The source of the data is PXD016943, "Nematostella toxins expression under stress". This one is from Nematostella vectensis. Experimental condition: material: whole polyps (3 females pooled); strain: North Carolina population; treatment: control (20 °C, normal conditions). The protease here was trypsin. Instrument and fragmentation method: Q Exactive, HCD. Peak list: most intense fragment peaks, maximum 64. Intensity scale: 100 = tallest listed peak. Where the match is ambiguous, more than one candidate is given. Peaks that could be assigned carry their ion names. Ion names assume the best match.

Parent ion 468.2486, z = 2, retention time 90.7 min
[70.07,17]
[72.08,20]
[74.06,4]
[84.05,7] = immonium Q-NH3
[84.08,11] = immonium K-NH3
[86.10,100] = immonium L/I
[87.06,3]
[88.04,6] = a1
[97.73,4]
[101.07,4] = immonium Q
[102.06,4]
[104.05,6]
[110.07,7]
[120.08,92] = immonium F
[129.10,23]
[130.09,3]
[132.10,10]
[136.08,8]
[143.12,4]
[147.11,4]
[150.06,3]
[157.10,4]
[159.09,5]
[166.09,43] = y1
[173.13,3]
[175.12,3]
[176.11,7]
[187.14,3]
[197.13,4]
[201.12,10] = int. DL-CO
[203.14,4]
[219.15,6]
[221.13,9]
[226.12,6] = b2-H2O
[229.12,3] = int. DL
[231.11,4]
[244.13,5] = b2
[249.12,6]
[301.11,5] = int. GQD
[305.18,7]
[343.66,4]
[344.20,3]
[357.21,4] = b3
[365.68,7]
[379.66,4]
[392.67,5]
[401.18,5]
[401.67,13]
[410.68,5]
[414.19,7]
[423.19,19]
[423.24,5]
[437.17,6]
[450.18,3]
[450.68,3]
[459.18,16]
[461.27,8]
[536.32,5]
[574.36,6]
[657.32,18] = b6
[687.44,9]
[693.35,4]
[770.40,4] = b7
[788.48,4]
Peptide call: DKLGQDLF - 0.85
Precursor error: +7.1 ppm | Matched intensity: 49% | Protein: Lethal giant larvae homologue 2 domain-containing protein (NEMVEDRAFT_v1g85009, A7RKR7) | Residues: 19-26 | Species: Nematostella vectensis | Stretches of unproven order: D1-K2, G4-D6